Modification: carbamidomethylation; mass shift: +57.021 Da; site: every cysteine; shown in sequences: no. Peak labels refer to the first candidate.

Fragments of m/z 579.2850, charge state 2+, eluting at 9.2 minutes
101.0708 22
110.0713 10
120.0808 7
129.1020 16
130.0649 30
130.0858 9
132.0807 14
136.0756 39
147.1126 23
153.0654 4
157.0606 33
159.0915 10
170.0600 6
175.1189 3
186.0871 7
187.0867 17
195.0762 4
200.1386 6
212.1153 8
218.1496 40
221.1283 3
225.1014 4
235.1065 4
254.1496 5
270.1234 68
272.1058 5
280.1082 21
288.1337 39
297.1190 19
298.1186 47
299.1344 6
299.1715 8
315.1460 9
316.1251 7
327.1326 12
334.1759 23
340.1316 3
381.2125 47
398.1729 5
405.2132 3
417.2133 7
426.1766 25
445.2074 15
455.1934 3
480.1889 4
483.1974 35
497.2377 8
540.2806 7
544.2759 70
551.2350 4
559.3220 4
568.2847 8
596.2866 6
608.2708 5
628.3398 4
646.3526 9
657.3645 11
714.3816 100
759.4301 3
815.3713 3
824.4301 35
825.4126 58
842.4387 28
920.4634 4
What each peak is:
m/z 147.1126: y1 +K
m/z 218.1496: y2 +A
m/z 381.2125: y3 +Y
m/z 544.2759: y4 +Y
m/z 657.3645: y5 +I
m/z 714.3816: y6 +G
m/z 842.4387: y7 +Q
m/z 316.1251: b2 +EW
m/z 129.1020: y1-H2O
m/z 130.0858: y1-NH3
m/z 200.1386: y2-H2O
m/z 825.4126: y7-NH3
m/z 298.1186: b2-H2O
m/z 426.1766: b3-H2O
m/z 483.1974: b4-H2O
m/z 596.2866: b5-H2O
m/z 288.1337: a2
m/z 186.0871: QG internal
m/z 235.1065: YA internal
m/z 299.1715: QGI internal
m/z 315.1460: WQ internal
m/z 327.1326: YY internal
m/z 334.1759: GIY internal
m/z 398.1729: YYA internal
m/z 497.2377: GIYY internal
m/z 101.0708: immonium Q
m/z 136.0756: immonium Y
m/z 159.0915: immonium W
Peptide: EWQGIYYAK (99%)
Error: +0.1 ppm | Bonds covered: 7 of 8 | Measured neutral mass: 1156.555 Da

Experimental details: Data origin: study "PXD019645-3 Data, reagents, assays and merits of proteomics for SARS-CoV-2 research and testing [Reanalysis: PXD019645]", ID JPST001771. Sample details: material: cells. Proteolytic enzyme: trypsin. What were the spectra measured on? Orbitrap Fusion Lumos.